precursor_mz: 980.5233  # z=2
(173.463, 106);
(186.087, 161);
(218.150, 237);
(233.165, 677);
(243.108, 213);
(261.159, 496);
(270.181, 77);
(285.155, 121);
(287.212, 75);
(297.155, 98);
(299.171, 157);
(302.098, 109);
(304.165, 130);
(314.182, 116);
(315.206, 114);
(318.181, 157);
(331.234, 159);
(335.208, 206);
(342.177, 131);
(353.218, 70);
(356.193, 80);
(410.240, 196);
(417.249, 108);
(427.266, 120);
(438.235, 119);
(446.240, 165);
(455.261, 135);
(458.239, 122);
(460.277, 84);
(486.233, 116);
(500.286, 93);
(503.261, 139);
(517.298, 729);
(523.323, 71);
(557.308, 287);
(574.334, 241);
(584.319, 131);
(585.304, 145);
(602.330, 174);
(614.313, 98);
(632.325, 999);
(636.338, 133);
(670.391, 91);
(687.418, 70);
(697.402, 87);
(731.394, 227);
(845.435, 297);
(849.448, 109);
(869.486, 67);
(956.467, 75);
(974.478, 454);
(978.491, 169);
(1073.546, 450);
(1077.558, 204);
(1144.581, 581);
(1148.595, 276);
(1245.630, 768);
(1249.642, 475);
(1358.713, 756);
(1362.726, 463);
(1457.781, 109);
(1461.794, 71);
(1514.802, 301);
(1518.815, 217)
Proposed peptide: FLGQGVLTAVENVN[+0.9840]GEIAK [99%]
Modified residues: deamidation on N14 | Molecular formula: C87H142N22O29 | Theoretical neutral mass: 1959.0313 Da | Order taken from the database: F1-L2, A18-K19
Peak labels:
(173.463, 106) ?;
(186.087, 161) internal-GQ;
(218.150, 237) y2;
(233.165, 677) a2;
(243.108, 213) internal-GQG;
(261.159, 496) b2;
(270.181, 77) internal-GVL;
(285.155, 121) internal-QGV;
(287.212, 75) ?;
(297.155, 98) ?;
(299.171, 157) internal-LGQ;
(302.098, 109) internal-N[+0.9840]GE;
(304.165, 130) ?;
(314.182, 116) ?;
(315.206, 114) ?;
(318.181, 157) b3;
(331.234, 159) y3;
(335.208, 206) ?;
(342.177, 131) internal-GQGV;
(353.218, 70) ?;
(356.193, 80) internal-LGQG;
(410.240, 196) ?;
(417.249, 108) ?;
(427.266, 120) ?;
(438.235, 119) ?;
(446.240, 165) b4;
(455.261, 135) ?;
(458.239, 122) ?;
(460.277, 84) y4;
(486.233, 116) b5-17;
(500.286, 93) ?;
(503.261, 139) b5;
(517.298, 729) y5;
(523.323, 71) ?;
(557.308, 287) ?;
(574.334, 241) a6;
(584.319, 131) b6-18;
(585.304, 145) b6-17;
(602.330, 174) b6;
(614.313, 98) y6-18;
(632.325, 999) y6;
(636.338, 133) ?;
(670.391, 91) ?;
(687.418, 70) ?;
(697.402, 87) b7-18;
(731.394, 227) y7;
(845.435, 297) y8;
(849.448, 109) ?;
(869.486, 67) b9-18;
(956.467, 75) y9-18;
(974.478, 454) y9;
(978.491, 169) ?;
(1073.546, 450) y10;
(1077.558, 204) ?;
(1144.581, 581) y11;
(1148.595, 276) ?;
(1245.630, 768) y12;
(1249.642, 475) ?;
(1358.713, 756) y13;
(1362.726, 463) ?;
(1457.781, 109) y14;
(1461.794, 71) ?;
(1514.802, 301) y15;
(1518.815, 217) ?

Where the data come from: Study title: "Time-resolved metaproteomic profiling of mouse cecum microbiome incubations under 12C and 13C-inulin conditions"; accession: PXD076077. Enzyme used for proteolysis: trypsin. The measurements used Orbitrap Fusion as the mass spectrometer and HCD for fragmentation.